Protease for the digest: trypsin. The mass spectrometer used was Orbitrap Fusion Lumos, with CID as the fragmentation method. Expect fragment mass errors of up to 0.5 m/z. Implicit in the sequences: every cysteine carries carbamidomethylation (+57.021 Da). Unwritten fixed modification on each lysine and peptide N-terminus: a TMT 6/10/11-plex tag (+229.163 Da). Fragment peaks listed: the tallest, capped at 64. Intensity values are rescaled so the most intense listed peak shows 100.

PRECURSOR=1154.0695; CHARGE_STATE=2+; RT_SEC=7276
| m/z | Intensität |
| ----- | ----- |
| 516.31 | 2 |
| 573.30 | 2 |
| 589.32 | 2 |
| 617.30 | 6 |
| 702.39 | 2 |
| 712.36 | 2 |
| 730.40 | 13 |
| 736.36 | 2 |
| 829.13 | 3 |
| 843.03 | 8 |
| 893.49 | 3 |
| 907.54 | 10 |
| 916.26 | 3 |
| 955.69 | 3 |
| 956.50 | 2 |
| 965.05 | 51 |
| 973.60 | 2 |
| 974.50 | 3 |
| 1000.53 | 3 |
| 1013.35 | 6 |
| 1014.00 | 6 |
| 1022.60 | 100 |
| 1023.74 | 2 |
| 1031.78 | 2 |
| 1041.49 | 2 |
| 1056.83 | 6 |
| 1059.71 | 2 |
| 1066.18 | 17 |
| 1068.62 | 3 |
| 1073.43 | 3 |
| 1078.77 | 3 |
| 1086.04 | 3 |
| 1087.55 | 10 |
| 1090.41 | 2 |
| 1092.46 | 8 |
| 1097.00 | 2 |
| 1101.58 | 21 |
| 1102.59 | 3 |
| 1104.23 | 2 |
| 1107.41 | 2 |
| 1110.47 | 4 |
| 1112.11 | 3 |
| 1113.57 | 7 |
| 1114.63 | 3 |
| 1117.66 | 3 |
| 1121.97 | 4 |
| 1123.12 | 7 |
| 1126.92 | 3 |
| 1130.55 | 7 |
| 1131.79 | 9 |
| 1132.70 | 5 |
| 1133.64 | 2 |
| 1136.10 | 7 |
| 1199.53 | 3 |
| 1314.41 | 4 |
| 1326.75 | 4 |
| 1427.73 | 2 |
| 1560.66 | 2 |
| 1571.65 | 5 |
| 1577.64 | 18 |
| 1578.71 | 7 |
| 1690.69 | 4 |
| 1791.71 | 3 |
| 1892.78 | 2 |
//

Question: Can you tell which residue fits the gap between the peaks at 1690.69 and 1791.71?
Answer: A gap of 101.02 fits threonine (T), residue mass 101.05.

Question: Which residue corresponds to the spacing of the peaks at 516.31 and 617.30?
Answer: The difference is 100.99, which corresponds to threonine (T), residue mass 101.05.

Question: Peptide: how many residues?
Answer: A total of 19 residues.

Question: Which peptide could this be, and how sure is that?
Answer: GQTTLPFRPVTQEEDDSAS 0.99

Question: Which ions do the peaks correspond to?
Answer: {"y14": 1577.64, "y15 +L": 1690.69, "y16 +T": 1791.71, "y17 +T": 1892.78, "b3 +GQT": 516.31, "b4 +T": 617.30, "b5 +L": 730.40, "b7 +PF": 974.50, "b8 +R": 1130.55, "b10 +PV": 1326.75, "b11 +T": 1427.73, "b13 2+ +QE": 843.03, "b14 2+ +E": 907.54, "b15 2+ +D": 965.05, "b16 2+ +D": 1022.60, "b17 2+ +S": 1066.18, "b18 2+ +A": 1101.58, "y14-NH3": 1560.66, "b5-H2O": 712.36, "b8-NH3": 1113.57, "b18-H2O 2+": 1092.46, "a4": 589.32, "a5": 702.39, "b8-NH3 isotope": 1114.63, "y14 isotope": 1578.71}

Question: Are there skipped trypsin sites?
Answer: Count: 0.

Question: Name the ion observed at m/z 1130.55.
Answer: m/z 1130.55 corresponds to b8, i.e. the first 8 residues (GQTTLPFR), charge 1+.

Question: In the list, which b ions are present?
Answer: b3, b4, b5, b7, b8, b10, b11, b13, b14, b15, b16, b17 and b18.